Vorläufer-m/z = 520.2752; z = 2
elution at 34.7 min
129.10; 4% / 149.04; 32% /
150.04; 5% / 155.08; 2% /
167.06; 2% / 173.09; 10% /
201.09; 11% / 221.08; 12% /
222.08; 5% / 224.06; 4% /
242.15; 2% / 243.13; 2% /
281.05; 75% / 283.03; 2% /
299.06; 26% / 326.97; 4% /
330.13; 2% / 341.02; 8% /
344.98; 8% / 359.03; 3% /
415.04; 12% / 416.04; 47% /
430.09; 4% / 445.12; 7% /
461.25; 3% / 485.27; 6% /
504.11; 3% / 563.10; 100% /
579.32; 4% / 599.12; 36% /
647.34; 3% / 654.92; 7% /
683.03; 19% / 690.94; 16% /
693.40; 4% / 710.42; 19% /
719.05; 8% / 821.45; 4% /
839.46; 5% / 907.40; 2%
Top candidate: AEEPKPQQL
Assignment confidence: fairly high, 90%
PTMs: none | Calculated monoisotopic mass: 1038.5346 Da | Mass error: +1.2 ppm | Intensity explained: 12% | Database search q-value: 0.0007 | From protein: Histone-lysine N-methyltransferase SETD1A (SETD1A, O15047) | Position in protein: 1346-1354 | Taxon: Homo sapiens | Measured neutral mass: 1038.536 Da
Ion assignments: a(2) at 173.09, b(2) at 201.09, y(2)-18 at 242.15, y(2)-17 at 243.13, b(3) at 330.13, y(4) at 485.27, y(6)-17 at 693.40, y(6) at 710.42, y(7)-18 at 821.45, y(7) at 839.46

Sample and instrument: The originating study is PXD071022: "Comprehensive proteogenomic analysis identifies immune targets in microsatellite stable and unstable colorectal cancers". Sample organism: Homo sapiens. Conditions of this sample: material: primary tumor tissue (colon); clinical group: colorectal adenocarcinoma; extract: HLA class I peptides (W6/32 immunoprecipitation). Enzyme: none (no digestion step). What were the spectra measured on? Orbitrap Ascend.